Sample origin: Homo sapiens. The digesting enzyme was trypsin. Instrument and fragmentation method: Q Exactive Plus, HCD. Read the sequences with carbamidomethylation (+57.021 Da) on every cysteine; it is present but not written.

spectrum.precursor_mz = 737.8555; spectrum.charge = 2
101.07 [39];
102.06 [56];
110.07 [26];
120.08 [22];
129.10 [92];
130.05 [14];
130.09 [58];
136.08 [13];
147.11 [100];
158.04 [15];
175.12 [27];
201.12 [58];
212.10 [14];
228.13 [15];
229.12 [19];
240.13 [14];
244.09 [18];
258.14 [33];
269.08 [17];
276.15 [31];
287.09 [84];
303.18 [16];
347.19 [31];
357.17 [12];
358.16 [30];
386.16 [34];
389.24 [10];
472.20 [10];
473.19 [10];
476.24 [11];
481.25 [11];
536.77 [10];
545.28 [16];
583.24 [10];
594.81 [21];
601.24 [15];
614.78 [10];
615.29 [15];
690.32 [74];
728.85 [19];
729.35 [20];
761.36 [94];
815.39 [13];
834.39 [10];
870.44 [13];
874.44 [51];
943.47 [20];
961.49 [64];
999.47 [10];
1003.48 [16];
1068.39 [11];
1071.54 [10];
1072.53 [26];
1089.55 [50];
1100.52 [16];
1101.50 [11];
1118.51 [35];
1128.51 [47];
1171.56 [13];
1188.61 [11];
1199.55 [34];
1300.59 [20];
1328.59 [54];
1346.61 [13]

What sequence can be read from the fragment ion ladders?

Precursor m/z = 737.8555, charge = 2+, neutral mass = 1473.696 Da.

y series from the C-terminal end, starting value H2O + H+ (19.018):
y1 147.11: +128.09 = K
y2 276.15: +129.04 = E
y3 347.19: +71.04 = A
y4 476.24: +129.05 = E
y 961.49: +485.25 = a stretch that the mass alone does not identify
y 1089.55: +128.06 = Q
y 1188.61: +99.06 = V
Last y ion to whole peptide (MH+): 286.09 = a stretch that the mass alone does not identify

b series, N-terminal residue first, counted from a proton (1.007):
b1 158.04: +157.03 = E with the terminal +27.99
b2 287.09: +129.05 = E
b3 386.16: +99.07 = V
b5 601.24: +215.08 = possibly N + T, or Q + S (order not shown)
b 999.47: +398.23 = a stretch that the mass alone does not identify
b 1128.51: +129.04 = E
b 1199.55: +71.04 = A
b 1328.59: +129.04 = E
Difference between MH+ less water and the last b ion: 128.10 = K

b 601.24 plus y 961.49 differs from the neutral mass plus two protons by 87.02 = S

These steps get as far as (fo)-EEVQS<gap 398.23>EAEK, leaving the gaps open.

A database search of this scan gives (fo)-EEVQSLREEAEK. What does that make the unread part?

- LRE: calculated 398.228, observed 398.23
The peptide's calculated mass is 1473.695 Da.

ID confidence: good
Assignments:
Q immonium: 101.07
E immonium: 102.06
y1-H2O+: 129.10
a1+: 130.05
y1-NH3+: 130.09
y1+: 147.11
b1+: 158.04
internal SL: 201.12
internal VQ: 228.13
internal EV: 229.12
y2-H2O+: 258.14
b2-H2O+: 269.08
y2+: 276.15
b2+: 287.09
y3+: 347.19
internal EVQ: 357.17
a3+: 358.16
b3+: 386.16
y4+: 476.24
y8++: 481.25
y9-NH3++: 536.77
y9++: 545.28
b5-H2O+: 583.24
y10++: 594.81
b5+: 601.24
p-H2O++: 728.85
p-NH3++: 729.35
y8+: 961.49
b8+: 999.47
y9-H2O+: 1071.54
y9-NH3+: 1072.53
y9+: 1089.55
a9+: 1100.52
b9+: 1128.51
a10+: 1171.56
y10+: 1188.61
b10+: 1199.55
b11+: 1328.59